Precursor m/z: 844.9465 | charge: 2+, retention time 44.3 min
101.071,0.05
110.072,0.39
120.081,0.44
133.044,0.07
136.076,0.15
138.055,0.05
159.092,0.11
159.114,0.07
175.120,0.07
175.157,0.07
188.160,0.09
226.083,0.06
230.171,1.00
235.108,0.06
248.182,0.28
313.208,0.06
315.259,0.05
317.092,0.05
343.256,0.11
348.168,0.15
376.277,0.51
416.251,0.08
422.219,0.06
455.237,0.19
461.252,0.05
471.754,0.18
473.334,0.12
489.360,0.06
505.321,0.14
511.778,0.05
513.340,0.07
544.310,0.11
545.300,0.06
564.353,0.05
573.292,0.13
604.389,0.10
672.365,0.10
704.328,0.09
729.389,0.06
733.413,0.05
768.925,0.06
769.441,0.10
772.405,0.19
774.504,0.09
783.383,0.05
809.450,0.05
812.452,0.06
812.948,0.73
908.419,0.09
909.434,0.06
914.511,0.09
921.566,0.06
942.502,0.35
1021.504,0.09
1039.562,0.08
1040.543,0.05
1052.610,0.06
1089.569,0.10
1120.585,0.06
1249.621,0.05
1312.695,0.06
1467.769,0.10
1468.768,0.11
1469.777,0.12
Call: (+229.16)-M(+15.99)MEMFGLVEK(+229.16) [fairly confident]
Chemical formula: C69[13C]8H127N13[15N]2O20S3 | Theoretical neutral mass: 1687.8753 Da | Precursor mass error: +1.9 ppm | Intensity explained: 41% | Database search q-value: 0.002 | Source protein: Collagen alpha-1(XIV) chain (COL14A1, Q05707) | Residues: 1232-1241 | Taxon: Homo sapiens
Matched peaks: intact tag = 230.171, precursor-CH4SO^2 = 812.948, y1 = 376.277, imm(F) = 120.081, y2 = 505.321, b3-CH4SO = 573.292, y3 = 604.389, y5 = 774.504, b7-CH4SO = 1021.504, y9 = 1312.695, y6 = 921.566, y7 = 1052.610, b8-CH4SO = 1120.585, b9-CH4SO = 1249.621

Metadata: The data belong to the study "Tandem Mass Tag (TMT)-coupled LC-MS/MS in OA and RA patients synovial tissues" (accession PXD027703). The sample comes from Homo sapiens. Conditions of this sample: run type: fraction series; material: synovial tissue; mixed groups: rheumatoid arthritis pools and osteoarthritis pools; extract: high pH reversed-phase peptide fraction. Enzyme: trypsin. Peptides were fragmented with HCD and the spectra were recorded on Q Exactive.